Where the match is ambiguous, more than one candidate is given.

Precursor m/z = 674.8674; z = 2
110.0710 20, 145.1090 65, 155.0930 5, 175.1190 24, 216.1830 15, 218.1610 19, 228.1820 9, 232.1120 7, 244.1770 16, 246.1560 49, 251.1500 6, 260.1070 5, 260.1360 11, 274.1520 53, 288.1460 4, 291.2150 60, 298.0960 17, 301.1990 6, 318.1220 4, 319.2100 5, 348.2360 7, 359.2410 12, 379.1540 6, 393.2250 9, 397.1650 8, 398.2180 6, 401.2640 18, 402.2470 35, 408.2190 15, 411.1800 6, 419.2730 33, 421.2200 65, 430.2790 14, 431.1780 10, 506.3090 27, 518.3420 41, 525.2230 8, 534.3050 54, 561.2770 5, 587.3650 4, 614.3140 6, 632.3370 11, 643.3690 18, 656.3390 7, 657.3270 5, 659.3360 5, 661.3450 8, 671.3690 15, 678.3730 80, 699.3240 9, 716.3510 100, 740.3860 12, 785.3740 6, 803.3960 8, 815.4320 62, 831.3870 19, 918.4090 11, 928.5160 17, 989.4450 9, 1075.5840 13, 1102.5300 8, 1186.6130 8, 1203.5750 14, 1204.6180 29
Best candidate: [iTRAQ4plex]-EFLHC[Carbamidomethyl]VQK[iTRAQ4plex]
Confidence: 0.99
Modified residues: an iTRAQ 4-plex tag on the N-terminus, carbamidomethylation on C5 and an iTRAQ 4-plex tag on K8; Formula: C55[13C]6H97N15[15N]2O15S; Backbone bonds with an ion: 7 of 7; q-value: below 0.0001; Protein: Carnitine O-palmitoyltransferase 2, mitochondrial (Cpt2, P52825); Neutral mass: 1347.720 Da
Peak labels:
678.3730	y4
145.1090	whole tag
421.2200	b2
815.4320	y5
291.2150	y1
534.3050	b3
274.1520	b1
246.1560	a1
518.3420	y3
402.2470	y2-NH3
419.2730	y2
506.3090	a3
110.0710	imm. H
831.3870	b5
643.3690	a4
401.2640	y2-H2O
928.5160	y6
298.0960	int. HC[Carbamidomethyl]
671.3690	b4
408.2190	y5++
1075.5840	y7
393.2250	a2
661.3450	y4-NH3
397.1650	int. HC[Carbamidomethyl]V
525.2230	int. HC[Carbamidomethyl]VQ
803.3960	a5
232.1120	int. C[Carbamidomethyl]V-CO
398.2180	int. FLH
251.1500	int. LH
411.1800	int. LHC[Carbamidomethyl]
260.1070	int. C[Carbamidomethyl]V

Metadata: The sample originates from Mus musculus. Sample details: material: sperm; itraq mix: Cmtm4 knockout and wild type. Cleavage enzyme: trypsin. Run on Q Exactive.